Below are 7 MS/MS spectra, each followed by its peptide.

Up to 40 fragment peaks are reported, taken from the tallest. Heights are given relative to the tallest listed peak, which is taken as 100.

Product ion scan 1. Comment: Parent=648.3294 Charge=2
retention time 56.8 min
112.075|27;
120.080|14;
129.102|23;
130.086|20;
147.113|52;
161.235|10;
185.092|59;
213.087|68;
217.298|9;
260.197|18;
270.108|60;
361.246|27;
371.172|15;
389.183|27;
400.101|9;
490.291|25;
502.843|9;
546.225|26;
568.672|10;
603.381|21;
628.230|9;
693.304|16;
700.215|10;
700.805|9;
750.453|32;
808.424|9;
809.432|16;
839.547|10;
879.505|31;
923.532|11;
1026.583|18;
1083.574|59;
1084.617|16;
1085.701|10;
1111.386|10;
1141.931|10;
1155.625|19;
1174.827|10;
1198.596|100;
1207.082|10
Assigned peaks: 120.08 F immonium | 129.10 y1-H2O | 130.09 y1-NH3 | 147.11 y1 | 185.09 a2 | 213.09 b2 | 260.20 y2 | 270.11 b3 | 361.25 y3 | 490.29 y4 | 546.23 b5 | 603.38 y5 | 750.45 y6 | 1083.57 y9 | 1198.60 y10
Candidates, best first:
1. PDGFEFLETLK [firm, 99%]
Mods: none; Mass error: -0.2 ppm; Explained intensity: 64%

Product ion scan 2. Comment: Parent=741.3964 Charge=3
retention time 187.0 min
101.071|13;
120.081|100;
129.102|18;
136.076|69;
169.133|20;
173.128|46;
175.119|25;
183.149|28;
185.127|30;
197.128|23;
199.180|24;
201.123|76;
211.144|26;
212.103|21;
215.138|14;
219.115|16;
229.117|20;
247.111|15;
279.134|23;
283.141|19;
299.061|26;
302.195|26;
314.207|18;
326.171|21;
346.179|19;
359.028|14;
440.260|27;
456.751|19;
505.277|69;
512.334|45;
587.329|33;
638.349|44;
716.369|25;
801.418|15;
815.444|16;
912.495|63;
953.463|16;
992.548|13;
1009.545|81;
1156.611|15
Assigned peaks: 120.08 F immonium | 169.13 internal PV-CO | 173.13 a2 | 175.12 y1 | 185.13 internal AL | 197.13 internal PV | 201.12 b2 | 212.10 internal NP | 229.12 internal ID | 283.14 internal ANP | 326.17 internal PVE | 440.26 y4 | 456.75 y8^2+ | 505.28 y9^2+ | 587.33 y5 | 716.37 y6 | 815.44 y7 | 912.50 y8 | 953.46 b10 | 1009.55 y9 | 1156.61 y10
Candidates, best first:
1. LSGIDANPNALFPPVEFPAPR [firm, 99%]
Mods: none; Mass error: +6.4 ppm; Explained intensity: 62%

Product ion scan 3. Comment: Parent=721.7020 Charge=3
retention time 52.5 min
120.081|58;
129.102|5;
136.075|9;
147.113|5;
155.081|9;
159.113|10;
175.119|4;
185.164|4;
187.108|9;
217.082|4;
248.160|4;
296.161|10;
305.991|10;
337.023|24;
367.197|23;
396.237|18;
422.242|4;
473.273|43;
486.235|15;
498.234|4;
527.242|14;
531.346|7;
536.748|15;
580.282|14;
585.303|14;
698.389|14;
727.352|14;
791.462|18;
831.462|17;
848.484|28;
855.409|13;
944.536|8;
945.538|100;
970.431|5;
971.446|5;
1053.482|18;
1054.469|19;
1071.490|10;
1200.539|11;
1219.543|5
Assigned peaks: 120.08 F immonium | 129.10 y1-H2O | 136.08 Y immonium | 147.11 y1 | 155.08 internal PG | 159.11 a2 | 187.11 b2 | 217.08 internal DT | 248.16 y2 | 396.24 y7^2+ | 473.27 y9^2+ | 486.24 internal PGPYA | 527.24 b9-H2O^2+ | 531.35 y5 | 580.28 b5 | 585.30 internal PGPYAV | 727.35 b6 | 791.46 y7 | 831.46 y8-NH3 | 848.48 y8 | 855.41 b7 | 945.54 y9 | 970.43 b8 | 1053.48 b9-H2O | 1071.49 b9 | 1200.54 b10-H2O
Candidates, best first:
1. SVQHQFQDTFPGPYAVLTK [firm, 99%]
Mods: none; Mass error: +2.1 ppm; Explained intensity: 76%

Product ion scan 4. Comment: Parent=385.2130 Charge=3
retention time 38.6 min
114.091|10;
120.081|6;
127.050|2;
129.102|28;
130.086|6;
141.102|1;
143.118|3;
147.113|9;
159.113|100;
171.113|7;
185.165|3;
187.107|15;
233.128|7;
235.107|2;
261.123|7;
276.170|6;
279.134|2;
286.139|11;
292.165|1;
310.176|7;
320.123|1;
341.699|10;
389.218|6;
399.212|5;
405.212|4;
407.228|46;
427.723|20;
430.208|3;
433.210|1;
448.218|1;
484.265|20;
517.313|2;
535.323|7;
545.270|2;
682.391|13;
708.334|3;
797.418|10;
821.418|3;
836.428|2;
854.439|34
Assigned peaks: 120.08 F immonium | 129.10 y1-H2O | 130.09 y1-NH3 | 143.12 internal LG-CO | 147.11 y1 | 159.11 a2 | 171.11 internal LG | 187.11 b2 | 233.13 internal PY-CO | 261.12 internal PY | 276.17 internal FK | 286.14 internal LGD | 292.17 y2-H2O | 310.18 y2 | 320.12 internal GDF | 341.70 y5^2+ | 389.22 y3-H2O | 399.21 y6^2+ | 407.23 y3 | 427.72 y7^2+ | 433.21 internal LGDF | 448.22 internal GDFK | 484.27 y8^2+ | 517.31 y4-H2O | 535.32 y4 | 682.39 y5 | 797.42 y6 | 836.43 y7-H2O | 854.44 y7
Candidates, best first:
1. SVLGDFKPYK [firm, 99%]
Mods: none; Mass error: -0.6 ppm; Explained intensity: 92%

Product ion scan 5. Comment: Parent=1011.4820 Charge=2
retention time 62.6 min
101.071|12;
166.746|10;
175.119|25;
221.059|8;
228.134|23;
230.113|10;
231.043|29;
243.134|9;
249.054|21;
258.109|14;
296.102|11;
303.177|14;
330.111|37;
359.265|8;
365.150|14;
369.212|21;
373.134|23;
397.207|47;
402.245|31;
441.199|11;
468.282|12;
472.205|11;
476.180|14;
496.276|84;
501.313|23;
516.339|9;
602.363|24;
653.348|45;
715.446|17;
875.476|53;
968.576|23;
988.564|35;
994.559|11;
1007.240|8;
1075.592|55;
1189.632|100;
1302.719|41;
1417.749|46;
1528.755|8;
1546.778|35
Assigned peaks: 101.07 Q immonium | 175.12 y1 | 228.13 internal IN | 303.18 y2 | 402.25 y3 | 472.21 internal EDIN | 476.18 b4 | 501.31 y4 | 602.36 y5 | 715.45 y6 | 875.48 y7 | 988.56 y8 | 1075.59 y9 | 1189.63 y10 | 1302.72 y11 | 1417.75 y12 | 1546.78 y13
Candidates, best first:
1. C(cam)SVQ(deam)EDINSLC(cam)LTVVQR [firm, 99%]
Mods: carbamidomethylation on C1, deamidation on Q4 and carbamidomethylation on C11; Mass error: -3.1 ppm; Explained intensity: 54%

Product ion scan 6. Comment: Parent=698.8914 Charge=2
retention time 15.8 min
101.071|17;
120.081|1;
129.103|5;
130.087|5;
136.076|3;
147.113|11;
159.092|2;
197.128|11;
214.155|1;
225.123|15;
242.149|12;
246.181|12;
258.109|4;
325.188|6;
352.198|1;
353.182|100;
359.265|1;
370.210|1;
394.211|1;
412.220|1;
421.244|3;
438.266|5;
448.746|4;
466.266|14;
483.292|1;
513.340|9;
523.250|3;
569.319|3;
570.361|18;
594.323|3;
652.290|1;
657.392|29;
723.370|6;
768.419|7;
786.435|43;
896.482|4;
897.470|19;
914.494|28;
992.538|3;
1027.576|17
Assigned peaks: 101.07 a1 | 129.10 y1-H2O | 130.09 y1-NH3 | 147.11 y1 | 214.16 a2 | 225.12 b2-NH3 | 242.15 b2 | 246.18 y2 | 258.11 internal QE | 325.19 internal GPGL | 352.20 b3-H2O | 353.18 b3-NH3 | 359.27 y3 | 370.21 b3 | 448.75 y9-H2O^2+ | 466.27 b4-NH3 | 483.29 b4 | 513.34 y5 | 569.32 y11-H2O^2+ | 570.36 y6 | 594.32 b5-NH3 | 657.39 y7 | 723.37 b6-NH3 | 768.42 y8-H2O | 786.44 y8 | 896.48 y9-H2O | 897.47 y9-NH3 | 914.49 y9 | 1027.58 y10
Candidates, best first:
1. QLQLQESGPGLVK [firm, 99%]
Mods: none; Mass error: -2.8 ppm; Explained intensity: 92%

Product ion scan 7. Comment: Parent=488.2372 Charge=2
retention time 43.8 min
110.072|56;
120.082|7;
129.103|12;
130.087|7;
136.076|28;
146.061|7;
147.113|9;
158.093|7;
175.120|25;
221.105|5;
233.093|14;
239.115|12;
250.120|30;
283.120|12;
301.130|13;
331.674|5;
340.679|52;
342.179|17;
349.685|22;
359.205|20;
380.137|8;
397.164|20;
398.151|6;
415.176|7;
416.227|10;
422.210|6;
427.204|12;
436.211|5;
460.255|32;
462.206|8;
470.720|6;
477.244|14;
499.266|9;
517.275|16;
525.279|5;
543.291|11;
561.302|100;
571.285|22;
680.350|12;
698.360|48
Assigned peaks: 110.07 H immonium | 136.08 Y immonium | 158.09 y1-NH3 | 175.12 y1 | 221.11 internal HT-H2O | 239.12 internal HT | 250.12 a2 | 301.13 internal YH | 340.68 y6-H2O^2+ | 342.18 y3-NH3 | 349.69 y6^2+ | 359.21 y3 | 397.16 b3-H2O | 398.15 b3-NH3 | 415.18 b3 | 422.21 y7-H2O^2+ | 460.26 y4 | 543.29 y5-H2O | 561.30 y5 | 680.35 y6-H2O | 698.36 y6
Candidates, best first:
1. NYHTTPSR [firm, 99%]
Mods: none; Mass error: +2.9 ppm; Explained intensity: 74%

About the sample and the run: Origin (species): Homo sapiens. The spectra were recorded with HCD fragmentation.